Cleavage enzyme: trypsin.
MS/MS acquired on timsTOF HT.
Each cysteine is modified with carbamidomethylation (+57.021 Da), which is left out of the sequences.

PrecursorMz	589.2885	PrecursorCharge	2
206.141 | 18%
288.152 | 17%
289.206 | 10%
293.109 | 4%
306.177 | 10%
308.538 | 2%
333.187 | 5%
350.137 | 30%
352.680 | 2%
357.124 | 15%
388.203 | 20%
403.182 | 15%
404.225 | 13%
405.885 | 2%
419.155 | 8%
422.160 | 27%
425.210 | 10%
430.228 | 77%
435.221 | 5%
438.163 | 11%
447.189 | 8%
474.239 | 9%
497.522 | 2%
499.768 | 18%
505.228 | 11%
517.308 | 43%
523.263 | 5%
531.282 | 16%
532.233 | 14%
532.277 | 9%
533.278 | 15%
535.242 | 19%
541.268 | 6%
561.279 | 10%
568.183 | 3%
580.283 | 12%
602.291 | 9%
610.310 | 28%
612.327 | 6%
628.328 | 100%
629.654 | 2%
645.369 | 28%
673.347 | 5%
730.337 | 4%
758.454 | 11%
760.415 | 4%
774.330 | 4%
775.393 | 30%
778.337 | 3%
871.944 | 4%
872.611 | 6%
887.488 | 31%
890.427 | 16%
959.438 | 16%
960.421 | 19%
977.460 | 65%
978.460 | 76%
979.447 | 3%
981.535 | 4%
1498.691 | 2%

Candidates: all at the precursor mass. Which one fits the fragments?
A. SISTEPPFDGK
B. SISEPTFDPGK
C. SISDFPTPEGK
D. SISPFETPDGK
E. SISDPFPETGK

Answer: C

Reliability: 0.99
Fragment ions: y(6)+ 628.328; y(4)+ 430.228; y(9)+ isotope 978.460; y(9)+ 977.460; int SDF 350.137; y(7)+ 775.393; y(6)-H2O+ 610.310; y(7)++ 388.203; y(9)-NH3+ 960.421; b(3)+ 288.152; y(5)+ 531.282; y(8)+ 890.427; y(9)-H2O+ 959.438; b(4)+ 403.182; b(5)-H2O+ 532.233; parent-H2O++ 580.283; int SDFP 447.189; b(7)-H2O+ 730.337